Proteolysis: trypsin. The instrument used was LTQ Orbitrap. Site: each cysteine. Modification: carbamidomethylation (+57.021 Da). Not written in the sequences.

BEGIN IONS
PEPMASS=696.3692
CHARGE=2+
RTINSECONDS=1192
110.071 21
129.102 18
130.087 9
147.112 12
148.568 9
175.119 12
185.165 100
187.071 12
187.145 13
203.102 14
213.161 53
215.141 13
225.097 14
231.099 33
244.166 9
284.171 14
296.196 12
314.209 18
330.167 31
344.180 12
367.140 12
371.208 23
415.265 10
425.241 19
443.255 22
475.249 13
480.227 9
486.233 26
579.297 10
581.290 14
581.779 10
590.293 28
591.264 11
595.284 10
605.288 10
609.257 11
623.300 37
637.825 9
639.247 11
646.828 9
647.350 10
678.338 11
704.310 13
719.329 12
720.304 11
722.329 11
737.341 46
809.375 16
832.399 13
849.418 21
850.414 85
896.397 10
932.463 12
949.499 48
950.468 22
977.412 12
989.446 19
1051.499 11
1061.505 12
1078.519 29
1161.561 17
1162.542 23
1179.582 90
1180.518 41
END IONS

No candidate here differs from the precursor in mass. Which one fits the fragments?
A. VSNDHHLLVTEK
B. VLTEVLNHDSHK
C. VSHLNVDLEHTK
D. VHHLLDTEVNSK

VLTEVLNHDSHK (B). How many b and y ions match? 2 for A, 16 for B, 2 for C and 2 for D.

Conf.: 0.99
Fragment matches:
* 185.165 = a2
* 1179.582 = y10
* 850.414 = y7
* 213.161 = b2
* 949.499 = y8
* 737.341 = y6
* 623.300 = y5
* 231.099 = internal TE
* 330.167 = internal TEV
* 1078.519 = y9
* 590.293 = y10^2+
* 486.233 = y4
* 1162.542 = y10-NH3
* 371.208 = y3
* 443.255 = b4
* 110.071 = immonium H
* 425.241 = b4-H2O
* 129.102 = y1-H2O
* 314.209 = b3
* 1161.561 = y10-H2O
* 225.097 = internal SH
* 203.102 = internal TE-CO
* 581.290 = y10-H2O^2+
* 284.171 = y2
* 832.399 = y7-H2O
* 215.141 = internal LT
* 187.145 = internal LT-CO
* 475.249 = y8^2+
* 367.140 = internal NHD
* 1061.505 = y9-NH3
* 932.463 = y8-NH3
* 719.329 = y6-H2O
* 147.112 = y1
* 344.180 = internal LTE
* 296.196 = b3-H2O
* 720.304 = y6-NH3
* 605.288 = y5-H2O
* 581.779 = y10-NH3^2+
* 637.825 = y11-H2O^2+
* 130.087 = y1-NH3
* 646.828 = y11^2+